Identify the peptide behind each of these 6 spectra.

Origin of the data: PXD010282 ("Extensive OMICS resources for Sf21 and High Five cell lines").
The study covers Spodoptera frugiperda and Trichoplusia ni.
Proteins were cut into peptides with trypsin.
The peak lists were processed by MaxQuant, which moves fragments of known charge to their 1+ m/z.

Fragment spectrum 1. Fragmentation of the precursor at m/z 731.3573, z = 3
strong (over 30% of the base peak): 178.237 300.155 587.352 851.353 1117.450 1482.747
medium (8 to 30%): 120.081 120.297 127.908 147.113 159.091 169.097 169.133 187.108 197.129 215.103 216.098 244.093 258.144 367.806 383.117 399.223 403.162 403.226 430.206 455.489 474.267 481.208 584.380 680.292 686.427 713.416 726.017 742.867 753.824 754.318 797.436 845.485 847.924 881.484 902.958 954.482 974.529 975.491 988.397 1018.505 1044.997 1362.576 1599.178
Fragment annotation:
147.113,y1+ +K
403.226,y3+ +QQ
474.267,y4+ +A
587.352,y5+ +L
686.427,y6+ +V
244.093,b2+ +NE
851.353,b7+
988.397,b8+ +H
1117.450,b9+ +E
680.292,b11++ +LE
753.824,b12++ +F
258.144,y2-NH3+
216.098,a2+
120.081,imm F
Peptide call: NEQQSLEHELEFVLAQQK, carrying a sodium ion in place of a proton (+21.982 Da) at an undetermined site
Chance of being right: 90%
Protein match: Nuclear pore glycoprotein p62-like isoform X1 (LOC113499312, A0A7E5W4I0)

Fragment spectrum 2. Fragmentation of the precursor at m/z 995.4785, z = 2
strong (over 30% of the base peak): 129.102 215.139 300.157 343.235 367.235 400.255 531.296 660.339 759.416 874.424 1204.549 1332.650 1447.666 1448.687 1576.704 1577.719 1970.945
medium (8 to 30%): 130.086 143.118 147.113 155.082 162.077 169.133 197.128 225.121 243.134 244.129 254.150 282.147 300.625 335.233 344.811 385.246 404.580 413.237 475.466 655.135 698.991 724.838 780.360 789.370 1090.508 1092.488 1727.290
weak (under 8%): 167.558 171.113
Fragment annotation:
147.113,y1+ +K
343.235,y3+ +PV
400.255,y4+ +G
531.296,y5+ +M
660.339,y6+ +E
759.416,y7+ +V
874.424,y8+ +D
1090.508,y10+ +TD
1204.549,y11+ +N
1332.650,y12+ +K
1447.666,y13+ +D
1576.704,y14+ +E
243.134,b2+ +EI
300.157,b3+ +G
413.237,b4+ +I
129.102,y1-H2O+
130.086,y1-NH3+
780.360,y14-NH3++
225.121,b2-H2O+
282.147,b3-H2O+
215.139,a2+
385.246,a4+
143.118,IG-CO internal
155.082,GP internal
169.133,PV-CO internal
171.113,IG internal
197.128,PV internal
244.129,DK internal
254.150,GPV internal
1577.719,y14+ isotope
Peptide call: EIGIEDKNTDDVEMGPVK selected as M+1
Chance of being right: 99%
Protein match: RNA cytidine acetyltransferase (LOC113500035, A0A7E5W744)
Stretches of unproven order: E1-I2, T9-D10, P16-V17

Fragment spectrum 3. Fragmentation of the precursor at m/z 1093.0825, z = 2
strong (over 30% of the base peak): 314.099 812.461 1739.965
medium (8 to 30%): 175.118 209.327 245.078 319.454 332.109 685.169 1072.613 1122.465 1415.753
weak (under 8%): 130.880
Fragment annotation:
175.118,y1+ +R
812.461,y7+
1072.613,y9+ +FL
1415.753,y12+ +DDI
1739.965,y15+ +PVK
245.078,b2+ +DE
332.109,b3+ +S
314.099,b3-H2O+
Peptide call: DESIPVKDDIFLPVLNVDR selected as M+1
Chance of being right: 90%
Protein match: Exopolyphosphatase PRUNE1 (LOC113491632, A0A7E5V895)
Stretches of unproven order: D1-E2, P5-K7, D8-I10, F11-L12, P13-D18

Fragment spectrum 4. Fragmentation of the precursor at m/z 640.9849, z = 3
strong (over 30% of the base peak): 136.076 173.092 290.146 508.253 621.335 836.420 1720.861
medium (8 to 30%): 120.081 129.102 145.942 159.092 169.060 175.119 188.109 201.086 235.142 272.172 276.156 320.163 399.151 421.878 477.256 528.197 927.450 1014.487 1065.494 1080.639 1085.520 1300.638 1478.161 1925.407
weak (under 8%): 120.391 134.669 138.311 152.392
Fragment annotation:
175.119,y1+ +R
290.146,y2+ +N[Deamidated]
508.253,y4+ +FA
621.335,y5+ +I
836.420,y7+ +SQ
1720.861,y16+
201.086,b2+ +AE
927.450,b9+
1014.487,b10+ +S
1085.520,b11+ +A
173.092,a2+
120.081,imm F
Peptide call: AEGDLRDGLSASQIFAN[Deamidated]R
Chance of being right: 90%
Protein match: Inosine-5'-monophosphate dehydrogenase (LOC113508532, A0A7E5X472)
Stretches of unproven order: A1-E2, G3-L9, S12-Q13, F15-A16

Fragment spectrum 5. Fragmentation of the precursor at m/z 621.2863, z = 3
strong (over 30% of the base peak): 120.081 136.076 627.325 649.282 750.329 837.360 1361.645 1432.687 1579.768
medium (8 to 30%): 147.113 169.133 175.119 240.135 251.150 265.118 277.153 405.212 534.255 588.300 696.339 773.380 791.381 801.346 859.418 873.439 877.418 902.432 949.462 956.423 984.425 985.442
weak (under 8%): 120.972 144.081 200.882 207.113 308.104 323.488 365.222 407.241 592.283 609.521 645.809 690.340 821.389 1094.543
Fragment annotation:
175.119,y1+ +R
405.212,y3+ +TE
534.255,y4+ +E
649.282,y5+ +D
750.329,y6+ +T
837.360,y7+ +S
984.425,y8+ +F
251.150,b2+ +IH
407.241,b4+ +GV
627.325,b6+ +GY
877.418,b8+ +YS
859.418,b8-H2O+
120.081,imm F
136.076,imm Y
Peptide call: IHGVGYYSFSTDETER selected as M+1
Chance of being right: 99%
Stretches of unproven order: I1-H2, G3-V4, G5-Y6, Y7-S8, T14-E15

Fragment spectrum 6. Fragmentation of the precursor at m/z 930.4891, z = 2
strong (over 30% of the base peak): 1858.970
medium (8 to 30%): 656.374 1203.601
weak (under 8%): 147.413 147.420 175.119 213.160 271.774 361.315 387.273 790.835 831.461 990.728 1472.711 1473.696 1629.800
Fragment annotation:
175.119,y1+ +R
387.273,y3+ +VL
656.374,y6+ +GPD
213.160,b2+ +LV
1203.601,b10+
1472.711,b13+ +GPD
1629.800,y14-NH3+
1858.970,prec+
Peptide call: LVVYRAEQEDGPDVLR selected as M+1
Chance of being right: 90%
Protein match: Protein transport protein SEC23 (LOC113504818, A0A7E5WS01)
Stretches of unproven order: L1-V2, V3-D10, G11-D13, V14-L15